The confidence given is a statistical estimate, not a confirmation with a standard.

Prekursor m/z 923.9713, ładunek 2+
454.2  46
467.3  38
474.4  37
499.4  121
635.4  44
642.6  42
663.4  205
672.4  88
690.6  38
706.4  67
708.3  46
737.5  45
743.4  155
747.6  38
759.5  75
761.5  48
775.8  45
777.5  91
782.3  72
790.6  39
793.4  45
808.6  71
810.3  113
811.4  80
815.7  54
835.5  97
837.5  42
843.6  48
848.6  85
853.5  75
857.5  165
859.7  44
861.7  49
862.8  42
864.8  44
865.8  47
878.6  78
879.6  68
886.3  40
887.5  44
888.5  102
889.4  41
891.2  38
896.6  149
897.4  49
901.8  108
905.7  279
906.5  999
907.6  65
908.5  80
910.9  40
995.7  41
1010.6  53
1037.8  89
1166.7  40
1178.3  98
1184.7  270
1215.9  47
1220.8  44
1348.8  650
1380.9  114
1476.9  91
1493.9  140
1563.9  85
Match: GLLSQPGPSSLM(ox)PVLGYD (prob. 0.80)
Interpreted peaks: 906.5: b10-H2O, 1348.8: y13, 905.7: y8-H2O, 1184.7: b12, 663.4: y6, 896.6: a10, 1493.9: b15, 499.4: b5, 1380.9: b14, 810.3: y7, 1476.9: y14 or b15-NH3, 1037.8: b11, 1563.9: y15, 1010.6: y9, 635.4: b7-H2O, 837.5: b9, 1166.7: b12-H2O, 467.3: y4

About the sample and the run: Material from Homo sapiens was analysed. CARPID: dCasRx-guided biotin ligase labelling of lncRNA-proximal proteins in HEK293T cells, streptavidin enrichment of biotinylated proteins, digestion and quantitative LC-MS/MS. Conditions of this sample: strain: HEK293T; material: cells; treatment: bait: MALAT1-targeting guide RNA; method: CARPID proximity labelling, LC-MS/MS. The proteins had been digested by trypsin. Fragment tolerance: 0.5 m/z.